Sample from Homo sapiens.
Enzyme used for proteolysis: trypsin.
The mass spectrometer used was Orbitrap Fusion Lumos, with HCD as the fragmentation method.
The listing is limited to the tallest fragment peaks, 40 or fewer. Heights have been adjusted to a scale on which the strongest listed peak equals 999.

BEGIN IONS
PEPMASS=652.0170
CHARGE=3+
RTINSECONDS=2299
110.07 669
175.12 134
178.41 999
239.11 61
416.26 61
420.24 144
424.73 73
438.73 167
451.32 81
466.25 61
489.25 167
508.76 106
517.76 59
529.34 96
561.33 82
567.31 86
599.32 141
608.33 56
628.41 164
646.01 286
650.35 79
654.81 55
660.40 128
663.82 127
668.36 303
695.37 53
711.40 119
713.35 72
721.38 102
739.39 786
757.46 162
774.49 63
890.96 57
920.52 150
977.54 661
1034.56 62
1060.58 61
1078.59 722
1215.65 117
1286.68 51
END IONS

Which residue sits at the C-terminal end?
R, that is, arginine.

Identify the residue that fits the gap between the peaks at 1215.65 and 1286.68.
Gap 71.03: alanine (A), residue mass 71.04.

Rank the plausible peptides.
{"[+304.2071]-DFTAHTGYEVLLQR": "99%"}

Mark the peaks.
739.39 b4+, 1078.59 y9+, 110.07 immonium H, 977.54 y8+, 668.36 b3+, 646.01 p-H2O+++, 489.25 b6++, 438.73 b5++, 628.41 y5+, 757.46 y6+, 920.52 y7+, 420.24 b1+, 599.32 y10-H2O++, 175.12 y1+, 663.82 b9++, 711.40 a4+, 1215.65 y10+, 508.76 b7-H2O++, 721.38 b4-H2O+, 529.34 y4+, 567.31 b2+, 650.35 b3-H2O+, 713.35 b10++, 416.26 y3+, 1060.58 y9-H2O+, 239.11 int HT, 517.76 b7++, 608.33 y10++, 654.81 b9-H2O++, 1286.68 y11+